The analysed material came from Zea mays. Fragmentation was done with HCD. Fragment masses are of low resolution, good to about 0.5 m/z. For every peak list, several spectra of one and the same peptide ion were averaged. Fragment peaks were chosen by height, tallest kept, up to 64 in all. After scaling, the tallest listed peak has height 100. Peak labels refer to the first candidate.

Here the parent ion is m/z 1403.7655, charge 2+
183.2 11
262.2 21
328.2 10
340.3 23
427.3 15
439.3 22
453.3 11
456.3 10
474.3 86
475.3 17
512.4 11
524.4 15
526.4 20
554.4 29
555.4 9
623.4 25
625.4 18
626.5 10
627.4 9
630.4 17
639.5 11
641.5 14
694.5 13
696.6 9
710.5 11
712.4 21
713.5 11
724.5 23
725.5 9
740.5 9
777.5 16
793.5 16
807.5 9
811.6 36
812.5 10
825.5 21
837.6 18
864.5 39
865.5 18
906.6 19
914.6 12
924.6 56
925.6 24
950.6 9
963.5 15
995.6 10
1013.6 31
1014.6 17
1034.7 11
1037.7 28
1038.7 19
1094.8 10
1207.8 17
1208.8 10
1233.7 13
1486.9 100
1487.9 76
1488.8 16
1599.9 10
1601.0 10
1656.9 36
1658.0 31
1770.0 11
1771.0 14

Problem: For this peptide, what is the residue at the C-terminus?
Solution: Lysine [K].

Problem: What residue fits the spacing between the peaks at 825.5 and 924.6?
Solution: The distance between the peaks is 99.1, which fits the residue mass of valine (V), 99.1.

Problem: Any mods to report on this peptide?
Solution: No reportable modification.

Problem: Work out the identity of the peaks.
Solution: b2-18 at 183.2, y2 at 262.2, y4-18 at 456.3, y4 at 474.3, y4+i at 475.3, a5 at 512.4, y6 at 630.4, b6 at 639.5, y7 at 777.5, b8-18 at 807.5, b8 at 825.5, y8 at 864.5, y8+i at 865.5, b9-18 at 906.6, b9 at 924.6, b9+i at 925.6, y9 at 963.5, y10 at 1034.7, b10 at 1037.7, b10+i at 1038.7, b12 at 1207.8, b12+i at 1208.8, y12 at 1233.7, y15 at 1486.9, y15+i at 1487.9, y16 at 1599.9, y16+i at 1601.0, y17 at 1656.9, y17+i at 1658.0, y18 at 1770.0, y18+i at 1771.0

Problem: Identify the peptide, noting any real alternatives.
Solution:
#1 ISPIEVDAVLLGLPGVAQAVSFGVPDDK 99%

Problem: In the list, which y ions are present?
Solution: y2, y4, y6, y7, y8, y9, y10, y12, y15, y16, y17 and y18.